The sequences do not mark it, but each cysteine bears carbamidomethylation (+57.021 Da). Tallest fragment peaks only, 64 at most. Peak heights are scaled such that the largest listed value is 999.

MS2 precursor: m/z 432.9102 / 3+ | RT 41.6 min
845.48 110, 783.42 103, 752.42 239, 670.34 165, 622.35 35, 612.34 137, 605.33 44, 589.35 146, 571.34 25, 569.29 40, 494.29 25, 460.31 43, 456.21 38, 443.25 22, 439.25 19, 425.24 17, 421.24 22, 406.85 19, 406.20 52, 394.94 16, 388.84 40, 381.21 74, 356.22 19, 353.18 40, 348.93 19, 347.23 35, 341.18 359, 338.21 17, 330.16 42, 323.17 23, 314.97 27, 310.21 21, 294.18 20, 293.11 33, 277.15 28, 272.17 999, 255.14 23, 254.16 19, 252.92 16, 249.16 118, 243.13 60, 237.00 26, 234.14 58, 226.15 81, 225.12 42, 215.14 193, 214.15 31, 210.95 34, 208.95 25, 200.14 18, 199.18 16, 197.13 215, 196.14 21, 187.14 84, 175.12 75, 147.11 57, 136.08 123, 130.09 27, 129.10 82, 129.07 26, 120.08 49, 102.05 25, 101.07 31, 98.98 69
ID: ELLTLDPKDPR
Est. probability: 99%
Modified residues: none
Chemical formula: C57H97N15O19
Calculated monoisotopic mass: 1295.7085 Da
Precursor mass error: +0.2 ppm
Matched intensity: 44%
Bonds covered: 5 of 10
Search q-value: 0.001
Order not shown by the fragments: E1-L2, T4-D6, P7-D9
Peak annotations:
- 102.05: a1
- 175.12: y1
- 215.14: a2
- 225.12: b2-H2O
- 243.13: b2
- 254.16: y2-H2O
- 255.14: y2-NH3
- 272.17: y2
- 330.16: int(TLD)
- 338.21: b3-H2O
- 341.18: int(DPK)
- 356.22: b3
- 439.25: b4-H2O
- 443.25: int(LTLD)
- 456.21: int(DPKD)
- 612.34: y5

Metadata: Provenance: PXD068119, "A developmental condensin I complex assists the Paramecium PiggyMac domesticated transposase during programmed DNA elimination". The sample derives from Paramecium tetraurelia. Proteins were cut into peptides with trypsin. Tandem mass spectra were obtained on timsTOF Pro 2.